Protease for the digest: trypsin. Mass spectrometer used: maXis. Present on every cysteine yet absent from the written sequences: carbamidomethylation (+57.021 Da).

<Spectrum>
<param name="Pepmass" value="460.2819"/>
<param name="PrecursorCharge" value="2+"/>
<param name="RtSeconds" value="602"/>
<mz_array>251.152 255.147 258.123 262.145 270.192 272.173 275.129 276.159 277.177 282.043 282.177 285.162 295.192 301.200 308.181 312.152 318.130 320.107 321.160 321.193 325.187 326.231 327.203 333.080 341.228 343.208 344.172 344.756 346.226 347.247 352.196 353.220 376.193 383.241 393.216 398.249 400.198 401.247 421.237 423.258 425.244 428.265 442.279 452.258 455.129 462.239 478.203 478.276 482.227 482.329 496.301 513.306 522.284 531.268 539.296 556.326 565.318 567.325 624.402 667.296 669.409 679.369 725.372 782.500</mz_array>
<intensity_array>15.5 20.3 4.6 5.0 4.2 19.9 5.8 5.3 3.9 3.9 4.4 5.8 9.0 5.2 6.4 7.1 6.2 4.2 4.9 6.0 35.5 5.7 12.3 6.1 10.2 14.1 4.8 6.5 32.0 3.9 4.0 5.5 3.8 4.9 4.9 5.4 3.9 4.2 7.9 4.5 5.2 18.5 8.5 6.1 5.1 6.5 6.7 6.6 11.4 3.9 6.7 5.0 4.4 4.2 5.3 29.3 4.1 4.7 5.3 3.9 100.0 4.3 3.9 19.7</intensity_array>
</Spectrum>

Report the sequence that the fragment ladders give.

Charge 2+ and m/z 460.2819 put the neutral mass of the precursor at 918.549 Da.

Take water plus a proton (19.018) as the start and read the y series from the C-terminus:
y2 272.173: +253.155 = perhaps P + R (order unknown)
y3 343.208: +71.035 = A
y4 442.279: +99.071 = V
y5 556.326: +114.047 = N
y6 669.409: +113.083 = L/I
y7 782.500: +113.091 = L/I
MH+ minus the last y ion: 137.06 = H

Reading from the N-terminal end, the b series starts at a proton (1.007):
b2 251.152: +250.145 = perhaps H + L/I (order unknown)
b4 478.276: +227.124 = perhaps A + R, or L/I + N, or Q + V (order unknown)

Sequence with mass gaps: HLLNVA[253.155]. L = Leu or Ile.

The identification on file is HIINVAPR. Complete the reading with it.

253.155 = PR (calculated 253.154)
Its calculated mass is 918.540 Da, and the precursor gives 918.549.

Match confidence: very high
Peaks accounted for: 251.152 (b2), 255.147 (y2-NH3), 272.173 (y2), 327.203 (int. INV), 343.208 (y3), 346.226 (b3-H2O), 383.241 (y7-NH3++), 425.244 (y4-NH3), 442.279 (y4), 478.276 (b4), 539.296 (y5-NH3), 556.326 (y5), 669.409 (y6), 782.500 (y7)